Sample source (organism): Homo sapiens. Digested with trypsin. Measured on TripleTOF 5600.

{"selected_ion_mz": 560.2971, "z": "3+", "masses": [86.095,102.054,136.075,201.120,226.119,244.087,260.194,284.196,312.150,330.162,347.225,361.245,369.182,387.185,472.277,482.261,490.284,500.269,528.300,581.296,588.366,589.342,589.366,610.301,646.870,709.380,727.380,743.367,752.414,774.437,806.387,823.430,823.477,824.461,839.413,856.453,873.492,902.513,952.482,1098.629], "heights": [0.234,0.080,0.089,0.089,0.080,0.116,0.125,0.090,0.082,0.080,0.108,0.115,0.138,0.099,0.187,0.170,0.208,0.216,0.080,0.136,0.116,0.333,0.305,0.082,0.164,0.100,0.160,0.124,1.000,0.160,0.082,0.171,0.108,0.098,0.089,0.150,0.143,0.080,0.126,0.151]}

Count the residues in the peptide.
Number of residues: 15.

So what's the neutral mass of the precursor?
1677.869 Da [(m/z − 1.00728) × 3].

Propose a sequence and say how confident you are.
LGLTDINEAYVETLK (prob. 0.99)

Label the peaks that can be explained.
{"86.095": "Imm-L/I", "102.054": "Imm-E", "136.075": "Imm-Y", "260.194": "y(2)", "284.196": "b(3)", "330.162": "internal LTD", "361.245": "y(3)", "387.185": "internal GLTD", "472.277": "y(4)-H2O", "482.261": "b(5)-H2O", "490.284": "y(4)", "500.269": "b(5)", "589.366": "y(5)", "709.380": "b(7)-H2O", "727.380": "b(7)", "752.414": "y(6)", "839.413": "b(8)-NH3", "856.453": "b(8)", "952.482": "y(8)"}

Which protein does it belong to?
Cysteine protease ATG4B (ATG4B, Q9Y4P1), residues 230 to 244.